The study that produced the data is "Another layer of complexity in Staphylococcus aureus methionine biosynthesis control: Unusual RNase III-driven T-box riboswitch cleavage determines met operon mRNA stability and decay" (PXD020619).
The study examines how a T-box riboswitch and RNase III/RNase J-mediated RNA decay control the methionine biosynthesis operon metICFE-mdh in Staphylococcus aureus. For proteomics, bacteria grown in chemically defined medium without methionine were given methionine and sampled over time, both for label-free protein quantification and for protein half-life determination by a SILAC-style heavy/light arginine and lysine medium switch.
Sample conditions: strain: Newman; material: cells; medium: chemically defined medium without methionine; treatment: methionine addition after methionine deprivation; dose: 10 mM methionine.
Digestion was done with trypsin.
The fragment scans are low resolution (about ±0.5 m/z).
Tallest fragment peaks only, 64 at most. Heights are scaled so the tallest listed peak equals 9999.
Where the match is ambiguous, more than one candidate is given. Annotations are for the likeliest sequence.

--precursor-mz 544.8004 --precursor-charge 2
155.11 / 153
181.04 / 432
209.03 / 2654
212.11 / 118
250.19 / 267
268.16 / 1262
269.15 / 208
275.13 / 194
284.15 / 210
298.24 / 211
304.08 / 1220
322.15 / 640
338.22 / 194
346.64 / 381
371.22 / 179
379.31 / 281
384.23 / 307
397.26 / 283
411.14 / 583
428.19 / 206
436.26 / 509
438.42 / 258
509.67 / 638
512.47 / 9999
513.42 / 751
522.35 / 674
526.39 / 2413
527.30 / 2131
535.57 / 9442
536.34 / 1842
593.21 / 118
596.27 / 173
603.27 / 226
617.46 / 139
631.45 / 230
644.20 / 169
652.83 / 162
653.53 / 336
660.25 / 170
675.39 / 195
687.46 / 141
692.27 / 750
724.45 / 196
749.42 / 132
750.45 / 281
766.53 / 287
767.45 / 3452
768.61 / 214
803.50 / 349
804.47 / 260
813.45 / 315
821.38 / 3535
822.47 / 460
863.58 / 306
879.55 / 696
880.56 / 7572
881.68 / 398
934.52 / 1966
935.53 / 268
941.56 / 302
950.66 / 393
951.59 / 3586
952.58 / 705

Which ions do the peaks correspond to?
y1+	155.11
a2+	181.04
b2+	209.03
y2-H2O+	250.19
y2+	268.16
b3-H2O+	304.08
b3+	322.15
y3-H2O+	379.31
y6++	384.23
y3+	397.26
b4+	436.26
prec-H2O++	535.57
b6+	692.27
y6-H2O+	749.42
y6-NH3+	750.45
y6+	767.45
y6+ isotope	768.61
b7-H2O+	803.50
b7+	821.38
b7+ isotope	822.47
y7+	880.56
y7+ isotope	881.68
b8+	934.52
b8+ isotope	935.53
y8+	951.59
y8+ isotope	952.58

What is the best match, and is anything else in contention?
1. HAINQQELK(+8.01) (99%)

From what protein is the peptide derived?
Dynamin N-terminal domain-containing protein (NWMN_1351, A0A0H3KGG7), residues 706 to 714.